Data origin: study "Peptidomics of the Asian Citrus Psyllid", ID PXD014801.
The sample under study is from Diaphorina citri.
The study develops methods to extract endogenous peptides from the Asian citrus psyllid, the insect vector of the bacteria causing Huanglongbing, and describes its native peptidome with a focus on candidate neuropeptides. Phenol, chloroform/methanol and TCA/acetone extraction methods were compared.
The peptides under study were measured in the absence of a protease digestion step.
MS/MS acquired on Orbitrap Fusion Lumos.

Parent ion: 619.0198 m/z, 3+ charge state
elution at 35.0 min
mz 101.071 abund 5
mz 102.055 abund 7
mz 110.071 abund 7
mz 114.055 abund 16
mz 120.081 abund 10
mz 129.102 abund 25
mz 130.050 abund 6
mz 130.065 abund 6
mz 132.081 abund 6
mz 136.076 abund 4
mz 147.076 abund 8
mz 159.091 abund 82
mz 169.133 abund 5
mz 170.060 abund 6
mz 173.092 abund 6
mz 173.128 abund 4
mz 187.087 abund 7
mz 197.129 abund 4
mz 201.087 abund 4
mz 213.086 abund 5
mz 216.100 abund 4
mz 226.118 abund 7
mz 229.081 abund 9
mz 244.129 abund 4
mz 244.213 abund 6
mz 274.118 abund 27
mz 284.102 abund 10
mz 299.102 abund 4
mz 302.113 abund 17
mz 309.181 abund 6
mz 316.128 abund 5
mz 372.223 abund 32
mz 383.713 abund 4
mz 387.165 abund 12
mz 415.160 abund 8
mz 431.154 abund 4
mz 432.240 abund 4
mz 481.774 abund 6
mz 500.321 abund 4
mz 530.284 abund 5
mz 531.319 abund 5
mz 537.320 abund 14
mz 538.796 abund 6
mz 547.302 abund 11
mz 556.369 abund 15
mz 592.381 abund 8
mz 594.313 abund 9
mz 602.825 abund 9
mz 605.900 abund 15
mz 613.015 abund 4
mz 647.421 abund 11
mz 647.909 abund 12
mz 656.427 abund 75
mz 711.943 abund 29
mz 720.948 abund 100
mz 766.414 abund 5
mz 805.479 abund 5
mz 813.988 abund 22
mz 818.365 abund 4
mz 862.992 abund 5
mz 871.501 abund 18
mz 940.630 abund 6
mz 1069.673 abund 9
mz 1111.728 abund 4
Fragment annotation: 372.223 y3 +PQK, 500.321 y4 +K, 1111.728 y9, 556.369 y9(2+), 605.900 y10(2+) +V, 656.427 y11(2+) +T, 720.948 y12(2+) +E, 813.988 y13(2+) +W, 871.501 y14(2+) +D, 114.055 b1 +[Acetyl]-A, 229.081 b2 +D, 415.160 b3 +W, 129.102 y1-H2O, 647.421 y11-H2O(2+), 647.909 y11-NH3(2+), 711.943 y12-H2O(2+), 805.479 y13-NH3(2+), 862.992 y14-NH3(2+), 201.087 a2, 387.165 a3, 613.015 parent-H2O(3+), 226.118 internal PQ, 274.118 internal DW-CO, 302.113 internal DW, 316.128 internal WE, 431.154 internal DWE, 101.071 imm Q, 102.055 imm E, 159.091 imm W
Proposed peptides: {"[Acetyl]-ADWETVTILRKKPQK": "almost certain, 99%"}
Molecular formula: C84H139N23O24; Error: +0.7 ppm; Share of listed intensity explained: 72%; Cleavages seen: 8 of 14; Residues whose order the peaks leave open: T7-K11, P13-K15